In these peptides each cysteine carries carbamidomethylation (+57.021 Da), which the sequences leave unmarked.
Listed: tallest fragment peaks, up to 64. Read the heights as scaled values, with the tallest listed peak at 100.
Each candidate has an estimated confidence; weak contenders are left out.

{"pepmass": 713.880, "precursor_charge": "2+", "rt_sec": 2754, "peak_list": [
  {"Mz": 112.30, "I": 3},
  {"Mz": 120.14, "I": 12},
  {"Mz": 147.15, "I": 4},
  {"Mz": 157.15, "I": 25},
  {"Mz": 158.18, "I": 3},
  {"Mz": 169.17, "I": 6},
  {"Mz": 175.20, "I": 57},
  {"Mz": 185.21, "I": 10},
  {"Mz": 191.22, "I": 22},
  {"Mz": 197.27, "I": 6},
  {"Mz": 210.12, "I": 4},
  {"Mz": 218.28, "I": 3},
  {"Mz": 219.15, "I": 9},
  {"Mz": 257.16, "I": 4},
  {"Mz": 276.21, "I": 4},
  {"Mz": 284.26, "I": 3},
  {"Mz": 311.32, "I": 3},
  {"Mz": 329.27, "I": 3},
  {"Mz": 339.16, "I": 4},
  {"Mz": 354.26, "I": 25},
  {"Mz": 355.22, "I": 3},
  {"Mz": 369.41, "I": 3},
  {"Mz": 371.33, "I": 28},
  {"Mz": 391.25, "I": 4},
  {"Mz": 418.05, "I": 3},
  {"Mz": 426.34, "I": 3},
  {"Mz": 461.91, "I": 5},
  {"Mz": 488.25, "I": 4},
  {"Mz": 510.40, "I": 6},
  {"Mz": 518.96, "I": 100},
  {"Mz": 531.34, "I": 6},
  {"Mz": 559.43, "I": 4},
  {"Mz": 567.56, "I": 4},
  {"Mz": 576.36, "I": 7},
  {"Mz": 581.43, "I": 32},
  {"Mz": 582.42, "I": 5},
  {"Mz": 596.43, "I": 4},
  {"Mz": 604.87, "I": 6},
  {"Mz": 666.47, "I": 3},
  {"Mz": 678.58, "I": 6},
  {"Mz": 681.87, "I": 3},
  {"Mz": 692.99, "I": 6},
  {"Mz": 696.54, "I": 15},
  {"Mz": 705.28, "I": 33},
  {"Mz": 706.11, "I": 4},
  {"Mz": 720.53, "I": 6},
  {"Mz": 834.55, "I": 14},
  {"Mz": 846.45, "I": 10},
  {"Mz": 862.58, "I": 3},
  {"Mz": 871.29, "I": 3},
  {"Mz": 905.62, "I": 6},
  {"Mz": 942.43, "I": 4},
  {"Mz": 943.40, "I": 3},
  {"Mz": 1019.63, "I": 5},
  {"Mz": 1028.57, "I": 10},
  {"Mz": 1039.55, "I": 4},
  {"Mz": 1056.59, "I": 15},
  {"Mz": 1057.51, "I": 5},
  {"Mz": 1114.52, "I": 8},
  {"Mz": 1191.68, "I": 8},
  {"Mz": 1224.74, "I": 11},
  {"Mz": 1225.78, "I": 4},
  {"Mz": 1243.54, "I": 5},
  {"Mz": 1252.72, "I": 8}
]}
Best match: AFGDNANRPIPVR - 99%
Modified residues: none | Elemental formula: C62H99N21O18 | Monoisotopic mass: 1425.7477 Da | Explained intensity: 77% | Cleavages seen: 10 of 12 | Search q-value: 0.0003 | Observed mass: 1425.745 Da | Stretches of unproven order: P9-I10, P11-V12
Fragment assignments: 175.20 -> y1; 371.33 -> y3; 581.43 -> y5; 369.41 -> y6++; 426.34 -> y7++; 461.91 -> y8++; 518.96 -> y9++; 604.87 -> y11++; 678.58 -> y12++; 219.15 -> b2; 276.21 -> b3; 391.25 -> b4; 846.45 -> b8; 1056.59 -> b10; 1252.72 -> b12; 157.15 -> y1-H2O; 257.16 -> y2-NH3; 354.26 -> y3-NH3; 720.53 -> y6-NH3; 834.55 -> y7-NH3; 905.62 -> y8-NH3; 1019.63 -> y9-NH3; 1191.68 -> y11-NH3; 488.25 -> b5-NH3; 1039.55 -> b10-NH3; 191.22 -> a2; 1028.57 -> a10; 1224.74 -> a12; 705.28 -> parent-H2O++; 120.14 -> imm F; 355.22 -> y3-NH3 M+1; 582.42 -> y5 M+1; 1057.51 -> b10 M+1

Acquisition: The sample: organism: Salmonella enterica serovar Typhimurium; material: cells; medium: M9CA medium with glucose. Proteins were subjected to digestion with trypsin. Measurements were performed with Orbitrap Fusion Lumos as the instrument. Fragment tolerance: 0.5 m/z.